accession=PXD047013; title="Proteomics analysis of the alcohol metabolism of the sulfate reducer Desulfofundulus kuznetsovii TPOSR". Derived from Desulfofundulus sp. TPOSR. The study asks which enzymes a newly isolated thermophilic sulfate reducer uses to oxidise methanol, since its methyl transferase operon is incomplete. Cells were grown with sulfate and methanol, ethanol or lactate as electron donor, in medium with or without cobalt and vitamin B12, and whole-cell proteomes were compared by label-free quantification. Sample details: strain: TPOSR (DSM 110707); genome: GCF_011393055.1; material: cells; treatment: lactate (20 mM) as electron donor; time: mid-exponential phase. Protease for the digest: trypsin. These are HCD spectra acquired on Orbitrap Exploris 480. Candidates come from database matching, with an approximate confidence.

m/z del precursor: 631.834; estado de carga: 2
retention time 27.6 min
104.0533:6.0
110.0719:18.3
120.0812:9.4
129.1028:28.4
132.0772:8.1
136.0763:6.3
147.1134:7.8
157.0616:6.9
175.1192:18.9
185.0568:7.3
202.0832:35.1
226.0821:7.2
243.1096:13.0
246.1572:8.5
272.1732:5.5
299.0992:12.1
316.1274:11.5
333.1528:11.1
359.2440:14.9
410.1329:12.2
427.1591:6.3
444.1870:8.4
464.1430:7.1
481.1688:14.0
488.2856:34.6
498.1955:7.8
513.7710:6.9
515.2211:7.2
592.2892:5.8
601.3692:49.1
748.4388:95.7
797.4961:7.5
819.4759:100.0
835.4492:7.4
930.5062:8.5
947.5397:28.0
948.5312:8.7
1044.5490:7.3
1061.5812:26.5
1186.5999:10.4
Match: SNNQAFIELAR
Confidence: 0.99
Mods: none | Molecular formula: C54H87N17O18 | Calculated mass: 1261.6415 Da | Share of listed intensity explained: 73% | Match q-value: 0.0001 | Precursor neutral mass: 1261.653 Da | Stretches of unproven order: S1-N2
Ions assigned:
104.0533:6.0 = unassigned
110.0719:18.3 = unassigned
120.0812:9.4 = imm. F
129.1028:28.4 = unassigned
132.0772:8.1 = unassigned
136.0763:6.3 = unassigned
147.1134:7.8 = unassigned
157.0616:6.9 = unassigned
175.1192:18.9 = y1
185.0568:7.3 = b2-NH3
202.0832:35.1 = b2
226.0821:7.2 = unassigned
243.1096:13.0 = int. NQ
246.1572:8.5 = y2
272.1732:5.5 = unassigned
299.0992:12.1 = b3-NH3
316.1274:11.5 = b3
333.1528:11.1 = unassigned
359.2440:14.9 = y3
410.1329:12.2 = unassigned
427.1591:6.3 = b4-NH3
444.1870:8.4 = b4
464.1430:7.1 = unassigned
481.1688:14.0 = unassigned
488.2856:34.6 = y4
498.1955:7.8 = b5-NH3
513.7710:6.9 = unassigned
515.2211:7.2 = b5
592.2892:5.8 = unassigned
601.3692:49.1 = y5
748.4388:95.7 = y6
797.4961:7.5 = unassigned
819.4759:100.0 = y7
835.4492:7.4 = unassigned
930.5062:8.5 = y8-NH3
947.5397:28.0 = y8
948.5312:8.7 = unassigned
1044.5490:7.3 = y9-NH3
1061.5812:26.5 = y9
1186.5999:10.4 = unassigned